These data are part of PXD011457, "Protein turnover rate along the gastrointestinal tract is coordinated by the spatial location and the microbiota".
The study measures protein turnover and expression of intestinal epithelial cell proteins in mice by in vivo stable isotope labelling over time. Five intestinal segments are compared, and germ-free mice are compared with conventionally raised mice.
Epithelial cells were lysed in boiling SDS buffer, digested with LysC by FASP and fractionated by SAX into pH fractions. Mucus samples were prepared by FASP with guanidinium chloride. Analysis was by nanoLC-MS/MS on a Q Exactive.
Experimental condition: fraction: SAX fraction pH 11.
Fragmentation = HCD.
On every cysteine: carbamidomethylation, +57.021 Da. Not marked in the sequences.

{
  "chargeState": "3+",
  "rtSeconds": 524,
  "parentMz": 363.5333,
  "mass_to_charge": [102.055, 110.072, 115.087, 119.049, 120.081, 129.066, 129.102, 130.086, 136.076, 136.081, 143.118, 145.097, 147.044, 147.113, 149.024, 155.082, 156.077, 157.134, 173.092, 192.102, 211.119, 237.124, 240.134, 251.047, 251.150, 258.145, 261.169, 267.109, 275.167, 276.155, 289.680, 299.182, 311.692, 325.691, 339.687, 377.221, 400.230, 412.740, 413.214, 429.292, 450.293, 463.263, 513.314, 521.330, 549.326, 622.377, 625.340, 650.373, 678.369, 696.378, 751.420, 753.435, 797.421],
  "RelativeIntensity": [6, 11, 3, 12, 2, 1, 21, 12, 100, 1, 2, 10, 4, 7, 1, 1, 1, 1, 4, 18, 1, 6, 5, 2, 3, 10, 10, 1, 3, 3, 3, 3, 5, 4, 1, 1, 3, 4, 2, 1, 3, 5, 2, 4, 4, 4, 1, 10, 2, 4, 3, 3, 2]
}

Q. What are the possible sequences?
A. YTAARLHEK
Match confidence: very high, 99%

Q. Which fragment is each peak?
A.
imm. E: 102.055
imm. H: 110.072
y1-H2O: 129.102
y1-NH3: 130.086
imm. Y: 136.076
internal-TA-CO: 145.097
y1: 147.113
internal-TA-H2O: 155.082
internal-TA: 173.092
a2: 237.124
internal-LH: 251.150
y2-H2O: 258.145
internal-HE: 267.109
y2: 276.155
internal-AAR: 299.182
y6^2: 377.221
internal-TAAR: 400.230
y7^2: 412.740
y3: 413.214
y8^2: 463.263
y6: 753.435